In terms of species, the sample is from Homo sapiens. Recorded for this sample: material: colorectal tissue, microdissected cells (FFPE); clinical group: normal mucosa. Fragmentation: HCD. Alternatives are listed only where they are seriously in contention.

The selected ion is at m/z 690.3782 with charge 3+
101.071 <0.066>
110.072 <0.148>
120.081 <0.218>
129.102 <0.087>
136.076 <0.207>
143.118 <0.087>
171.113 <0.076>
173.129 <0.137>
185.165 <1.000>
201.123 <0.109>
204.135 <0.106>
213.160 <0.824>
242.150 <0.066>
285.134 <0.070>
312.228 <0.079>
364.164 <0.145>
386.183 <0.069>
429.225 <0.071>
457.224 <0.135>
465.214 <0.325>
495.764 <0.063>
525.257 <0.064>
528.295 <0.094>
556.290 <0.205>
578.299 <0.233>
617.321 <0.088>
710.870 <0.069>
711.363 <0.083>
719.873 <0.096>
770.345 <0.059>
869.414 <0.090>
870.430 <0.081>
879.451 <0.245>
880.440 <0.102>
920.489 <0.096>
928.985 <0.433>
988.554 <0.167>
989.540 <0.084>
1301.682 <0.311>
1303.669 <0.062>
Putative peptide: VLVATFHPTDPTVLITC[+57.0215]GK (99%)
Modified residues: carbamidomethylation on C17
Calculated monoisotopic mass: 2068.1027 Da
Error: +4.9 ppm
Cleavages seen: 9 of 18
Protein match: Echinoderm microtubule-associated protein-like 2 (EML2, O95834)
Protein positions: 208-226
Peak labels:
mz,ion
185.165,a2
213.160,b2
928.985,y17^2+
465.214,y4
1301.682,y12
879.451,y16^2+
578.299,y5
120.081,imm(F)
988.554,y9
110.072,imm(H)
364.164,y3
173.129,internal TV-28
457.224,internal ATFH
201.123,internal TV
204.135,y2
719.873,y13^2+
129.102,y1-18
143.118,internal VA-28
711.363,y13-17^2+
312.228,b3
171.113,internal VA
285.134,internal FH
386.183,internal TFH
710.870,y13-18^2+